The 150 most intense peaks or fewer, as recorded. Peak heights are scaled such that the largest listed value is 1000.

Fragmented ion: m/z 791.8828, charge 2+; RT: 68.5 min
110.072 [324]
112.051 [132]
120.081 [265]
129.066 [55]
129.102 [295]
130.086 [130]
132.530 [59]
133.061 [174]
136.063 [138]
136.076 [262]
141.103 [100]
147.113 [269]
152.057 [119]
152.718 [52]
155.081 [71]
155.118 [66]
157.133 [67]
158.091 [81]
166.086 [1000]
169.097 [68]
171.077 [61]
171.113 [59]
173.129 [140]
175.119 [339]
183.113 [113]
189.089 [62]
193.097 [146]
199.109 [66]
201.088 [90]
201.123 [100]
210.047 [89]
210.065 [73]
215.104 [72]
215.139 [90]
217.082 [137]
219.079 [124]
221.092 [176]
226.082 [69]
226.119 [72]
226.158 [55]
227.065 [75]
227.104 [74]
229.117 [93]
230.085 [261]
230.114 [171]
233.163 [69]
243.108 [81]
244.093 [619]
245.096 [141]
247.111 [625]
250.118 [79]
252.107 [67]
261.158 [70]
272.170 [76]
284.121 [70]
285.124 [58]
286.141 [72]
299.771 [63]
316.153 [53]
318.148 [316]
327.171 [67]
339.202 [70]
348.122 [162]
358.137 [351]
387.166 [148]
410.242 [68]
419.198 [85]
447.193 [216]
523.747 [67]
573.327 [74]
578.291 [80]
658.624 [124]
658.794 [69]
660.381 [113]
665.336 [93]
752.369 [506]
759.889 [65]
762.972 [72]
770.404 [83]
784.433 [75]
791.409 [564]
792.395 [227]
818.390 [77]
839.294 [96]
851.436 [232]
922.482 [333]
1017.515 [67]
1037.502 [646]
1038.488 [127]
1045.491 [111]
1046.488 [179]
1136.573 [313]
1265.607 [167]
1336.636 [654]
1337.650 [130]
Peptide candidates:
  VM[Oxidation]AEVDAVSAQYQR	0.99
Chemical formula: C66H107N19O24S; Mass error: +3.4 ppm; Neutral mass: 1581.751 Da; Residues the ladder does not order: V1-M2, A10-Q13
Peak identities: 136.076 = Imm-Y, 158.091 = y1-NH3, 175.119 = y1, 183.113 = b2-CH4SO, 247.111 = b2, 286.141 = int(VDA), 318.148 = b3, 348.122 = int(M[Oxidation]AE), 419.198 = a4, 447.193 = b4, 665.336 = y5, 752.369 = y6, 851.436 = y7, 922.482 = y8, 1037.502 = y9, 1136.573 = y10, 1265.607 = y11

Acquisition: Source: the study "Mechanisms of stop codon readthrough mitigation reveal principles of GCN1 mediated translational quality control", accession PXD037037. Organisms in this study: Caenorhabditis elegans and Homo sapiens. Proteins were cut into peptides with trypsin. Note that the data were acquired on Q Exactive HF with HCD fragmentation.